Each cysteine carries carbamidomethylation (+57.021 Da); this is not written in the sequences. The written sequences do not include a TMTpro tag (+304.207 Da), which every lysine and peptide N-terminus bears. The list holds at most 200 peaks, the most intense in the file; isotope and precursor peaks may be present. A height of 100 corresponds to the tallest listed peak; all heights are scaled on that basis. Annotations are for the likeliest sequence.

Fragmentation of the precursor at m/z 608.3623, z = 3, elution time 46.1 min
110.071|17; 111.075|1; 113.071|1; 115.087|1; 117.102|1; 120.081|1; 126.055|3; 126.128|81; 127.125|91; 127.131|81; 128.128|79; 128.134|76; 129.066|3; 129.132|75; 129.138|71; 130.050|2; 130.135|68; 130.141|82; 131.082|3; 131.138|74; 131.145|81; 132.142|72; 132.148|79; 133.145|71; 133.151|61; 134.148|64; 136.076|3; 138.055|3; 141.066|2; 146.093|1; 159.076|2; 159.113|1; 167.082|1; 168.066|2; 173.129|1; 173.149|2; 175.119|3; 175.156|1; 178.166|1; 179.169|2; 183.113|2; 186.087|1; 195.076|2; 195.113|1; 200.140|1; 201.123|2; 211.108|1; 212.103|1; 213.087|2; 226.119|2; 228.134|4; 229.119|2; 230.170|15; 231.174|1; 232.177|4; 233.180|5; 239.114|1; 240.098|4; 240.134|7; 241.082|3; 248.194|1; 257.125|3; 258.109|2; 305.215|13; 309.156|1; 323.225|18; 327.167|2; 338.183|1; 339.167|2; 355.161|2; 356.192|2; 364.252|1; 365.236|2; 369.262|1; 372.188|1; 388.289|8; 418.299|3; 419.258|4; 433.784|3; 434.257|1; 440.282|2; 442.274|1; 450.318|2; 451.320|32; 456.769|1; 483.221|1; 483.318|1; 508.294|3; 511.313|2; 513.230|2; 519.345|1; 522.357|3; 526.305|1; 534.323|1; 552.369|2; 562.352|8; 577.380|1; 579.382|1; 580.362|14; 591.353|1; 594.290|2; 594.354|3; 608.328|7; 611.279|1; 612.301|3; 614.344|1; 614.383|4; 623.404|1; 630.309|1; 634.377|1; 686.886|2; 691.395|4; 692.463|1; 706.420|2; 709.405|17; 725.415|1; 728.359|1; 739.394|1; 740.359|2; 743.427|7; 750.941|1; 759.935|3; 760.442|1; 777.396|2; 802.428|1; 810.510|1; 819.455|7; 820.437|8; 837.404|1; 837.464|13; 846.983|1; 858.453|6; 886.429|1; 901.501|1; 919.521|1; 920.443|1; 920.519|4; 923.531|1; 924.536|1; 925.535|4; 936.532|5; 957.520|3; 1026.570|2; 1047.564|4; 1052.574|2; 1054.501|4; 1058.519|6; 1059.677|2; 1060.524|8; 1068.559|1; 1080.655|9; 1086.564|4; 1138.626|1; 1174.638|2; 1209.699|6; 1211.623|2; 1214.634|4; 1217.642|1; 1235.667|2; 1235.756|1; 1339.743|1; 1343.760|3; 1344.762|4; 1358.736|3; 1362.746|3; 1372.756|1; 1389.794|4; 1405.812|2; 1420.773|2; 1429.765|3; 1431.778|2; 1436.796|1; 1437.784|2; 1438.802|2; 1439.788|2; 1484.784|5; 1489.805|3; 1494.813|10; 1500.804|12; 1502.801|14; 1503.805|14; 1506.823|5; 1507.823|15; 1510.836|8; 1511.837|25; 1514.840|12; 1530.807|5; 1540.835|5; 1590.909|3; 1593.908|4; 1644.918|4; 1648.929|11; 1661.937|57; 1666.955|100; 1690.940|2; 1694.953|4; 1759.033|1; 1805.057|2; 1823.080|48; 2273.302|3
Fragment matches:
- 451.320: y1 +K
- 614.383: y2 +Y
- 743.427: y3 +E
- 858.453: y4 +D
- 957.520: y5 +V
- 1086.564: y6 +E
- 369.262: b1++ +K
- 433.784: b2++ +E
- 483.318: b3++ +V
- 1080.655: b4 +D
- 1209.699: b5 +E
- 1372.756: b6 +Y
- 686.886: b6++
- 725.415: y3-H2O
- 1068.559: y6-H2O
- 1344.762: a6
- 1823.080: precursor
- 136.076: immonium Y
- 305.215: cleaved tag
- 126.128: reporter
- 127.125: reporter
- 127.131: reporter
- 128.128: reporter
- 128.134: reporter
- 129.132: reporter
- 129.138: reporter
- 130.135: reporter
- 130.141: reporter
- 131.138: reporter
- 131.145: reporter
- 132.142: reporter
- 132.148: reporter
- 133.145: reporter
- 133.151: reporter
- 134.148: reporter
Shortlist: {"KEVDEYK": "highly likely"}
Modifications: only the fixed ones
Elemental formula: C64[13C]21H138N12[15N]6O24
Monoisotopic mass: 1822.0658 Da
Mass error: -0.4 ppm
Backbone bonds with an ion: 6 of 6
From protein: Dynamin-1 (Dnm1, P21575)
Position in protein: 309-315
Observed mass: 1822.065 Da
Peptide ends: one end was not made by the enzyme
Order taken from the database: none

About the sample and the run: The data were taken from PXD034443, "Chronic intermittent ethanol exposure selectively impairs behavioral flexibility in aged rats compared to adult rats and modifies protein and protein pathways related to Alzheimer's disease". Sample organism: Rattus norvegicus. Conditions of this sample: material: hippocampus; time: young adult (8 weeks old at start); tmt mix: ethanol gavage and water gavage rats; fraction: 2. Proteolysis was carried out with trypsin. Analysis was carried out on Q Exactive HF.